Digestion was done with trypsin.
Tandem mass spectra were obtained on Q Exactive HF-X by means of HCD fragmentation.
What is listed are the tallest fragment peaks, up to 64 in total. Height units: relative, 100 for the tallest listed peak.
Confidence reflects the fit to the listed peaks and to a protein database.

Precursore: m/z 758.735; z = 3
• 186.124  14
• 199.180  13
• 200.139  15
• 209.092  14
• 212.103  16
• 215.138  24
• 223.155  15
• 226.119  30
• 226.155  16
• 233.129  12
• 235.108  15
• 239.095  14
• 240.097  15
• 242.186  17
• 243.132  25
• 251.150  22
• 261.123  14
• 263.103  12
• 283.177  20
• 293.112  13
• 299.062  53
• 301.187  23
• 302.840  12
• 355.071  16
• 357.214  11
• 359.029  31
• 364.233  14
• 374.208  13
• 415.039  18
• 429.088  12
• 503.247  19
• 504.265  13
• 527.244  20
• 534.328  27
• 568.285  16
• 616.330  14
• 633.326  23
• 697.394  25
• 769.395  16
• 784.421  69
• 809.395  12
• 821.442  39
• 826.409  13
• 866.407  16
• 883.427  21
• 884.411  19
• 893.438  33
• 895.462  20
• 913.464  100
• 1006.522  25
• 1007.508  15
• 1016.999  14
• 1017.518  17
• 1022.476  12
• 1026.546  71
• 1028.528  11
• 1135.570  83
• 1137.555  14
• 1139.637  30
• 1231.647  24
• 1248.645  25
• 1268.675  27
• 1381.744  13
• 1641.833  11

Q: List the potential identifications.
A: LKDFEPYLEILESYSTKAK [firm]

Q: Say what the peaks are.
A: 534.328 (y5); 697.394 (y6); 784.421 (y7); 913.464 (y8); 1026.546 (y9); 1139.637 (y10); 1268.675 (y11); 1381.744 (y12); 821.442 (y14 2+); 1016.999 (y17 2+); 242.186 (b2); 357.214 (b3); 633.326 (b5); 893.438 (b7); 1006.522 (b8); 1135.570 (b9); 568.285 (b9 2+); 1248.645 (b10); 200.139 (y2-H2O); 895.462 (y8-H2O); 1231.647 (b10-NH3); 215.138 (LE-CO internal); 233.129 (PY-CO internal); 235.108 (DF-CO internal); 243.132 (LE internal); 261.123 (PY internal); 263.103 (DF internal); 283.177 (TKA-H2O internal); 301.187 (TKA internal); 374.208 (PYL internal); 503.247 (EPYL internal)

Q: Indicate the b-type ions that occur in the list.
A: b2, b3, b5, b7, b8, b9 and b10.

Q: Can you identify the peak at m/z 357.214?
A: m/z 357.214 corresponds to b3, i.e. the first 3 residues (LKD), charge 1+.

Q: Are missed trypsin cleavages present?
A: 2 (after K2 and K17).

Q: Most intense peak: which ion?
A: The signal at m/z 913.464 corresponds to y8, namely the last 8 residues (ESYSTKAK), charge 1+.